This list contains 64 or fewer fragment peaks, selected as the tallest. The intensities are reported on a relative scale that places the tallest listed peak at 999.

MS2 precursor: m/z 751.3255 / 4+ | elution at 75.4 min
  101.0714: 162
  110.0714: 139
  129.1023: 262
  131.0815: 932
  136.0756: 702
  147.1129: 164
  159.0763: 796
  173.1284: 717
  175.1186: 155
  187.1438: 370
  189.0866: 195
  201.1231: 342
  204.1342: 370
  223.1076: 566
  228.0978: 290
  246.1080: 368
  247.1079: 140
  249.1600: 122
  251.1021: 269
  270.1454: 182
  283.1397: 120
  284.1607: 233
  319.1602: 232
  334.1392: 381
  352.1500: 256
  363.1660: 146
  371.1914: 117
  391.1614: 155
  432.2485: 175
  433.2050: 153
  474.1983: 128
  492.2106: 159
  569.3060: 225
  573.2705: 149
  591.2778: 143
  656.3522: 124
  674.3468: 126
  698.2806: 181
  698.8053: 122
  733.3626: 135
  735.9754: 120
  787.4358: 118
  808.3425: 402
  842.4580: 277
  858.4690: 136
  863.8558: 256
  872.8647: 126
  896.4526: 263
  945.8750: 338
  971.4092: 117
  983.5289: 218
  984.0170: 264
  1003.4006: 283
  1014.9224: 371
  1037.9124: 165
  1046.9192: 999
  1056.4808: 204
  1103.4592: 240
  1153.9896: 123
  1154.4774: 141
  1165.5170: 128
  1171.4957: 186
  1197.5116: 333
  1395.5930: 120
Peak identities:
- 147.1129: y1 +K
- 204.1342: y2 +G
- 319.1602: y3 +N(deam)
- 432.2485: y4 +L
- 569.3060: y5 +H
- 896.4526: y8 +PTE
- 1056.4808: y9 +C(cam)
- 1171.4957: y10 +D
- 1395.5930: y12 +SH
- 808.3425: y14(2+) +GY
- 1003.4006: y17(2+) +DM(ox)Q
- 1046.9192: y18(2+) +S
- 698.2806: y18(3+)
- 1103.4592: y19(2+) +I
- 735.9754: y19(3+)
- 1153.9896: y20(2+) +T
- 1197.5116: y21(2+) +S
- 159.0763: b2 +SA
- 246.1080: b3 +S
- 129.1023: y1-H2O
- 1154.4774: y10-NH3
- 863.8558: y15-NH3(2+)
- 971.4092: y17-CH4SO(2+)
- 1014.9224: y18-CH4SO(2+)
- 1037.9124: y18-H2O(2+)
- 228.0978: b3-H2O
- 391.1614: b4-H2O
- 492.2106: b5-H2O
- 591.2778: b6-H2O
- 131.0815: a2
- 173.1284: int. TV-CO
- 189.0866: int. ST
- 201.1231: int. TV
- 223.1076: int. SY-CO
- 251.1021: int. SY
- 334.1392: int. SYT-H2O
- 352.1500: int. SYT
- 101.0714: imm(Q)
- 110.0714: imm(H)
- 136.0756: imm(Y)
Rank 1: SASYTVSTISDM(ox)QGYSHDC(cam)PTEHLN(deam)GK (confident)
Modified residues: oxidation on M12, carbamidomethylation on C19 and deamidation on N25
Calculated mass: 3001.2706 Da
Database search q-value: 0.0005
Taxon: Mus musculus

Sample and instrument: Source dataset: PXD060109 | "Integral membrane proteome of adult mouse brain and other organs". Species of origin: Mus musculus. Proteolytic enzyme: trypsin.